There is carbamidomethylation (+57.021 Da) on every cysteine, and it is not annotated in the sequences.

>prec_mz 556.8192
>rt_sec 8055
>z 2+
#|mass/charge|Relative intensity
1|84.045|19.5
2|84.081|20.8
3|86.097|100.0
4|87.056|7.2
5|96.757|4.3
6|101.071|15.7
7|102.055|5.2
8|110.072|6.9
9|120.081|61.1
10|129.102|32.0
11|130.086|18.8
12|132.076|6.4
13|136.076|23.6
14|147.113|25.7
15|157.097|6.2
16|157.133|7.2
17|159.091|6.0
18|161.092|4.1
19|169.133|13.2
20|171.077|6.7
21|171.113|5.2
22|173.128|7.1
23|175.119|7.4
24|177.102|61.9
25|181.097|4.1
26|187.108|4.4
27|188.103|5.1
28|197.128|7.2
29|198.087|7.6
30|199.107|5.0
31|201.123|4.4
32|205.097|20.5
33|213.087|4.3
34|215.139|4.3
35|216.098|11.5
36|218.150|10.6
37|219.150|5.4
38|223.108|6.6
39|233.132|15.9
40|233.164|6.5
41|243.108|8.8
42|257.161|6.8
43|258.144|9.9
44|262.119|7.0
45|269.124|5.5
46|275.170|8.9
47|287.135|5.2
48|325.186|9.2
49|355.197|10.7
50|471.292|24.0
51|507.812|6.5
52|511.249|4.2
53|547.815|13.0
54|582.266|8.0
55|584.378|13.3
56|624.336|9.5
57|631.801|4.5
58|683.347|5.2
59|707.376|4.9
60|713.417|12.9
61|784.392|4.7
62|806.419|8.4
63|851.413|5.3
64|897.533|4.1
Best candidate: QSAIELPVQK, probability 99%
Mods: none | Monoisotopic mass: 1111.6237 Da | Precursor mass error: +0.1 ppm | Intensity explained: 49% | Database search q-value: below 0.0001 | Source protein: K Homology domain-containing protein (TRIADDRAFT_26766, B3S083) | Precursor neutral mass: 1111.624 Da
Annotation:
84.045,Imm-E-H2O
84.081,Imm-K-NH3
86.097,Imm-L/I
101.071,a1
102.055,Imm-E
129.102,y1-H2O
130.086,y1-NH3
147.113,y1
188.103,a2
198.087,b2-H2O
216.098,b2
257.161,y2-H2O
258.144,y2-NH3
269.124,b3-H2O
275.170,y2
287.135,b3
325.186,PVQ internal
471.292,y4
511.249,b5-H2O
547.815,precursor-H2O++
584.378,y5
624.336,b6-H2O
713.417,y6
897.533,y8

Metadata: Species: Trichoplax sp. H2. Sample details: material: whole animals. The sample was digested using trypsin. The instrument in this experiment was Q Exactive; ions were fragmented by HCD.